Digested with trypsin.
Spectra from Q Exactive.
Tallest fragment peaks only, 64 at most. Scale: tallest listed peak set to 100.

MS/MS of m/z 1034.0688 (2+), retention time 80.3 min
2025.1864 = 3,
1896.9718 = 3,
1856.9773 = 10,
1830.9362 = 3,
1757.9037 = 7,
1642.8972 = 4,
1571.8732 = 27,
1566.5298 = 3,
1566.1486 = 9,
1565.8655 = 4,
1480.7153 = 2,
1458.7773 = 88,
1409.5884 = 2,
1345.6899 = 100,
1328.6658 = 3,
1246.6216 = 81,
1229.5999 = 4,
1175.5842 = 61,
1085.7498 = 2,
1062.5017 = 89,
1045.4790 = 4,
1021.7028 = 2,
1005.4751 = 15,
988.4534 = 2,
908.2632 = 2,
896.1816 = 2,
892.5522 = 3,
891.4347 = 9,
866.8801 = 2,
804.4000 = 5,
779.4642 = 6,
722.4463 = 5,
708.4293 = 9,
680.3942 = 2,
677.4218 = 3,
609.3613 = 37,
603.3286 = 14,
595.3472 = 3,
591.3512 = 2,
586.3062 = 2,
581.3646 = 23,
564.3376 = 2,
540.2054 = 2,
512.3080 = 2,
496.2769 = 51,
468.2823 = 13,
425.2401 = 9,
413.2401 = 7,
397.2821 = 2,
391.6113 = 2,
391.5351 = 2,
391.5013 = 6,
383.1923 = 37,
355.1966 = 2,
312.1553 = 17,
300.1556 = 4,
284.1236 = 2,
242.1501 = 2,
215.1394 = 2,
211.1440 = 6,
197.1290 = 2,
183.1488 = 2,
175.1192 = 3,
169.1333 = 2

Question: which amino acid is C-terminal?
That is arginine (R).

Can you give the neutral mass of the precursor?
The expression (m/z − 1.00728) × 2 evaluates to 2066.123 Da.

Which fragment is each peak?
y1 175.1192, y5 603.3286, y7 804.4000, y8 891.4347, y9 1005.4751, y10 1062.5017, y11 1175.5842, y12 1246.6216, y13 1345.6899, y14 1458.7773, y16 1642.8972, y18 1856.9773, b2 211.1440, b4 425.2401, b5 496.2769, b6 609.3613, b7 722.4463, b9 892.5522, y5-17 586.3062, y9-17 988.4534, y10-17 1045.4790, y12-17 1229.5999, y13-17 1328.6658, b6-18 591.3512, a2 183.1488, a5 468.2823, a6 581.3646, internal PV-28 169.1333, internal PV 197.1290, internal ALG 242.1501, internal DAI 300.1556, internal PVD 312.1553, internal PVDA 383.1923, internal AIIV 397.2821, internal DAII 413.2401

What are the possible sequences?
IPVDAIIVALGNSSNPLMSR
Estimated probability: 0.99
Runners-up: nothing close

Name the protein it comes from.
NADPH-dependent glutamate synthase (sudA, A0A0B7GTF1, Treponema phagedenis), residues 421 to 440.

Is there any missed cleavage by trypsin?
Missed cleavages: none.

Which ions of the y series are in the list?
y1, y5, y7, y8, y9, y10, y11, y12, y13, y14, y16 and y18.

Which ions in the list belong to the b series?
b2, b4, b5, b6, b7 and b9.